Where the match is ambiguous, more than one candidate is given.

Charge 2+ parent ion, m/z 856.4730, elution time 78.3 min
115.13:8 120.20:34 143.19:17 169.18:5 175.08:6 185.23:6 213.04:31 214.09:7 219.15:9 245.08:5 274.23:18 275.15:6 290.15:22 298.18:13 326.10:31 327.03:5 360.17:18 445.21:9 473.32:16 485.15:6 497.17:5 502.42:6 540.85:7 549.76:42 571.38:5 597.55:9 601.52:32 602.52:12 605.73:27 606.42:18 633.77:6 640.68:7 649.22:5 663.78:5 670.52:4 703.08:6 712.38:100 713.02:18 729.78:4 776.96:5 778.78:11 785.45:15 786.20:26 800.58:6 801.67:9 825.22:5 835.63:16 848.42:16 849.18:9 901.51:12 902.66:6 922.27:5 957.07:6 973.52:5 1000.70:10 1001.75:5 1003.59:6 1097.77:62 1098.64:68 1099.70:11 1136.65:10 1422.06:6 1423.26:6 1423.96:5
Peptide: (+43.01)-VFPDLPVTAKPTEVR
Match probability: 0.85
Other possibilities: none of these 0.15
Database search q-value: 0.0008; Source protein: Large ribosomal subunit protein uL16 (rplP, A9W4Q8); Residues: 68-82; Measured neutral mass: 1710.931 Da
Assigned peaks:
175.08 y1
274.23 y2
601.52 y5
800.58 y7
901.51 y8
1000.70 y9
1097.77 y10
549.76 y10²⁺
785.45 y14²⁺
143.19 b1
290.15 b2
502.42 b4
712.38 b6
703.08 y13-H2O²⁺
115.13 a1
120.20 immonium F
602.52 y5 13C
902.66 y8 13C
1001.75 y9 13C

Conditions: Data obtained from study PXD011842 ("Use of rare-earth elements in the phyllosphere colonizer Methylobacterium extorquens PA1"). The sample was obtained from Methylorubrum extorquens PA1. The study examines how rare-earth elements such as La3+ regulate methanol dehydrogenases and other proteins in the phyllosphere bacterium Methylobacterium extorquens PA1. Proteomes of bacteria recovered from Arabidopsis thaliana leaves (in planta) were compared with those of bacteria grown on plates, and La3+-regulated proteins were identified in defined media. The sample: strain: PA1; material: bacterial cells. Digestion enzyme: trypsin. How were the spectra acquired? On Orbitrap Fusion, using HCD. Fragment tolerance: 0.5 m/z.